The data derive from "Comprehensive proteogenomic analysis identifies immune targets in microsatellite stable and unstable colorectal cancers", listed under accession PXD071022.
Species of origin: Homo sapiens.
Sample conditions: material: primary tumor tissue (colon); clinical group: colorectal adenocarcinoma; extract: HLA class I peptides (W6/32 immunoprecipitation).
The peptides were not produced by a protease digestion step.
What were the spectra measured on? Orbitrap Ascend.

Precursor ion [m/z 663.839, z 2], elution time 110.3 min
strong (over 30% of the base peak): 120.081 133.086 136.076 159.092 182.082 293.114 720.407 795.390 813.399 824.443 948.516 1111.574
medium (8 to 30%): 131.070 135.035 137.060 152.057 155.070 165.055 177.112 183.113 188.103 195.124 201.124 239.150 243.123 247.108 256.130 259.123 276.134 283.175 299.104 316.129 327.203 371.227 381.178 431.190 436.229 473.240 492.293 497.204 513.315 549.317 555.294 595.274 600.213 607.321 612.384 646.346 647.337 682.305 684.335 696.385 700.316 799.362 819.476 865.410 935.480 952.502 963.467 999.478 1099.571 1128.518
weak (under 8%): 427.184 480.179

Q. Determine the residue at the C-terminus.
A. It is arginine (R).

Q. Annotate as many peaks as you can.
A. 492.293 (y(4)); 607.321 (y(5) +D); 720.407 (y(6) +L); 819.476 (y(7) +V); 948.516 (y(8) +E); 1111.574 (y(9) +Y); 188.103 (a(2)); 120.081 (imm F); 136.076 (imm Y)

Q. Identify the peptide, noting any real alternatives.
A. NTYEVLDFLGR 99%

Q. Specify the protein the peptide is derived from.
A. Homeodomain-interacting protein kinase 3 (HIPK3, Q9H422), residues 195 to 205.